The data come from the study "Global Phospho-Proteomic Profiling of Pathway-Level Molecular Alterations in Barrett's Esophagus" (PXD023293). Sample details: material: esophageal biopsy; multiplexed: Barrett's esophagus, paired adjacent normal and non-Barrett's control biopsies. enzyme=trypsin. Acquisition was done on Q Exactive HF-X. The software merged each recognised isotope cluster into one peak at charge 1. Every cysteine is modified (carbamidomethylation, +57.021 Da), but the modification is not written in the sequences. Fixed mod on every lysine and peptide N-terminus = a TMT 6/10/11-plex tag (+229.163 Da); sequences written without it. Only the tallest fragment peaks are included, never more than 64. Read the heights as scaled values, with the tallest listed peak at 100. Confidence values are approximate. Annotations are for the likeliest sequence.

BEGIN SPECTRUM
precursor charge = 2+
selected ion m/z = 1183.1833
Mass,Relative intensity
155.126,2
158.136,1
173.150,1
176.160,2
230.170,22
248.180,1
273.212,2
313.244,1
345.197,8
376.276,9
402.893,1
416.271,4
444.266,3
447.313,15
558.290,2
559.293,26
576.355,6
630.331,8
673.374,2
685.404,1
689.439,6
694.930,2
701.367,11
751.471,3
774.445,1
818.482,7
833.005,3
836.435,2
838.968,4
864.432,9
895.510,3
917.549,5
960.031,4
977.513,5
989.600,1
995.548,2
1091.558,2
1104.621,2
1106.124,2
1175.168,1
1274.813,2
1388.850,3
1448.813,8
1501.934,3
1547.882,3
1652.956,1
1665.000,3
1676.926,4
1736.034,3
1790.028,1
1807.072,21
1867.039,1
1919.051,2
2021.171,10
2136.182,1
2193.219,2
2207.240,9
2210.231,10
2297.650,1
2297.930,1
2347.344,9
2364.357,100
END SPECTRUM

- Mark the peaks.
  376.276 = y1 +K, 447.313 = y2 +A, 576.355 = y3 +E, 689.439 = y4 +L, 818.482 = y5 +E, 917.549 = y6 +V, 1274.813 = y7 +K, 1388.850 = y8 +N, 694.930 = y8^2+, 1501.934 = y9 +L, 751.471 = y9^2+, 1665.000 = y10 +Y, 833.005 = y10^2+, 1736.034 = y11 +A, 1807.072 = y12 +A, 2021.171 = y14 +VD, 345.197 = b1 +D, 444.266 = b2 +V, 559.293 = b3 +D, 630.331 = b4 +A, 701.367 = b5 +A, 864.432 = b6 +Y, 977.513 = b7 +L, 1091.558 = b8 +N, 1448.813 = b9 +K, 1547.882 = b10 +V, 774.445 = b10^2+, 1676.926 = b11 +E, 838.968 = b11^2+, 895.510 = b12^2+ +L, 1919.051 = b13 +E, 960.031 = b13^2+, 995.548 = b14^2+ +A, 416.271 = a2, 673.374 = a5, 836.435 = a6, 230.170 = whole tag

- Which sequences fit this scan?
  DVDAAYLNKVELEAK
Estimated probability: 99%
Also possible: -

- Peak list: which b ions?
  b1, b2, b3, b4, b5, b6, b7, b8, b9, b10, b11, b12, b13 and b14.

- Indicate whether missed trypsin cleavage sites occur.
  Missed sites: 1, after K9.